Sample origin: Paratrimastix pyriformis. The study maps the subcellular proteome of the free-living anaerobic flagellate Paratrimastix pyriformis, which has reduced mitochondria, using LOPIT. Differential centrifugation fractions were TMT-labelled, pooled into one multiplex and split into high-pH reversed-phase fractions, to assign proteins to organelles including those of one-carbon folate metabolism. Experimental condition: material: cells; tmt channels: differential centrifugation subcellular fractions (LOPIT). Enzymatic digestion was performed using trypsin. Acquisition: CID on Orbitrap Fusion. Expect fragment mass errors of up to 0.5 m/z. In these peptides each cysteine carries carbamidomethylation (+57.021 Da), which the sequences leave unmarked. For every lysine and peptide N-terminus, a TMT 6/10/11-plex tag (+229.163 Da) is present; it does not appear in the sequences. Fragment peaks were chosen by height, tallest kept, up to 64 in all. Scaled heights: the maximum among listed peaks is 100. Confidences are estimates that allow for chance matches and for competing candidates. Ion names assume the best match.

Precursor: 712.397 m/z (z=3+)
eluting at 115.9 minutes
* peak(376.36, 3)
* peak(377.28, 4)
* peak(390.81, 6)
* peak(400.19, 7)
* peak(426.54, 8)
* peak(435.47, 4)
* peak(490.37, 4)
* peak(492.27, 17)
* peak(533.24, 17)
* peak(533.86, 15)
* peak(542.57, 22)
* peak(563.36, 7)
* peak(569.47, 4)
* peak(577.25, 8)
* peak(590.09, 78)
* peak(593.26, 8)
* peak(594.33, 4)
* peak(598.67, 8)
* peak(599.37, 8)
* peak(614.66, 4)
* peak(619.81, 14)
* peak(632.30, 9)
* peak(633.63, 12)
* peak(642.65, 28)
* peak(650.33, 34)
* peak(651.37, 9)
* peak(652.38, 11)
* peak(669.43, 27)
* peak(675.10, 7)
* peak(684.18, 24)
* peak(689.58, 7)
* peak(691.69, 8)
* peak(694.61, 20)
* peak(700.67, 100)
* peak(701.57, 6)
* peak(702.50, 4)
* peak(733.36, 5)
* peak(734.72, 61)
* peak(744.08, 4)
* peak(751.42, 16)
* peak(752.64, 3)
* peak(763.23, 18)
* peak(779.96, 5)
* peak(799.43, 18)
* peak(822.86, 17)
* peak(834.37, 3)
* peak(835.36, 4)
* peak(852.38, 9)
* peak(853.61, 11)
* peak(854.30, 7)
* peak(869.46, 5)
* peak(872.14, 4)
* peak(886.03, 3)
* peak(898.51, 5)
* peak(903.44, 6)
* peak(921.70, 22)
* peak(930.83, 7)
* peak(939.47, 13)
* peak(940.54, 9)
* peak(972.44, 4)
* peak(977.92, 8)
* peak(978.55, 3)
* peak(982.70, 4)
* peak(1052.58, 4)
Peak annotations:
- 377.28: y3
- 492.27: y4
- 593.26: y5
- 650.33: y6
- 751.42: y7
- 852.38: y8
- 939.47: y9
- 1052.58: y10
- 577.25: y11++
- 669.43: y13++
- 869.46: b7
- 982.70: b8
- 542.57: b9++
- 599.37: b10++
- 642.65: b11++
- 632.30: y6-H2O
- 733.36: y7-H2O
- 834.37: y8-H2O
- 835.36: y8-NH3
- 590.09: b10-H2O++
- 684.18: b12-H2O++
- 734.72: b13-H2O++
- 921.70: b17-H2O++
- 633.63: b11-H2O++ or y12++
- 594.33: y5 isotope
- 651.37: y6 isotope
- 940.54: y9 isotope
Peptide: VAPTLSAITISTTGTDTTR
Probability correct: 99%
Elemental formula: C88[13C]4H160N23[15N]O33
Calculated mass: 2134.1684 Da
Bonds covered: 11 of 18
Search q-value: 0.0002
Taxon: Paratrimastix pyriformis
Precursor neutral mass: 2134.169 Da